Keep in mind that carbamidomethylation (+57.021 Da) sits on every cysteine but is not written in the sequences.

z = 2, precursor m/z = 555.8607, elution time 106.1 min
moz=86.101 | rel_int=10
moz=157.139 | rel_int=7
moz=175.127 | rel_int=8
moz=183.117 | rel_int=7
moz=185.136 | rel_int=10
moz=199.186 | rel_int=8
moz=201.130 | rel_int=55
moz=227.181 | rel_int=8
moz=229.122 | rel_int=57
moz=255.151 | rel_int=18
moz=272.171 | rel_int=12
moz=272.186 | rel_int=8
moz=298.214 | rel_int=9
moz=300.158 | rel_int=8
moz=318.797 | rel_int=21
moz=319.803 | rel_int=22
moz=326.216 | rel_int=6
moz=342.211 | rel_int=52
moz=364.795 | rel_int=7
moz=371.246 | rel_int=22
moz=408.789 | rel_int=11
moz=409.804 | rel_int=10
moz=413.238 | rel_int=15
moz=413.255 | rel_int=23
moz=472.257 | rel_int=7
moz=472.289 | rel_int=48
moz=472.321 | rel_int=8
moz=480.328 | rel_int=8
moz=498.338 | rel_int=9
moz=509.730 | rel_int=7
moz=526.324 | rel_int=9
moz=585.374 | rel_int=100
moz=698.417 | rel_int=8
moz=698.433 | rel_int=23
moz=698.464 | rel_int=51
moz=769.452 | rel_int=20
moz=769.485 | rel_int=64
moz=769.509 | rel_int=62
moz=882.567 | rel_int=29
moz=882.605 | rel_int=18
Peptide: DLLALITVPR (99%)
PTMs: none | Monoisotopic mass: 1109.6808 Da | Backbone bonds with an ion: 8 of 9 | Precursor neutral mass: 1109.707 Da | Order taken from the database: P9-R10
Fragment annotation: 272.171: y2 | 371.246: y3 | 472.289: y4 | 585.374: y5 | 698.464: y6 | 769.485: y7 | 882.567: y8 | 498.338: y9²⁺ | 229.122: b2 | 342.211: b3 | 413.238: b4 | 526.324: b5 | 255.151: y2-NH3 | 201.130: a2 | 298.214: int. LLA

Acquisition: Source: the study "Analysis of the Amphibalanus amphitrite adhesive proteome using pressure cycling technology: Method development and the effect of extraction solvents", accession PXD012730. Species of origin: Amphibalanus amphitrite. Sample details: material: adhesive (gummy glue). Proteins were subjected to digestion with trypsin. Note that the instrument was TripleTOF 5600.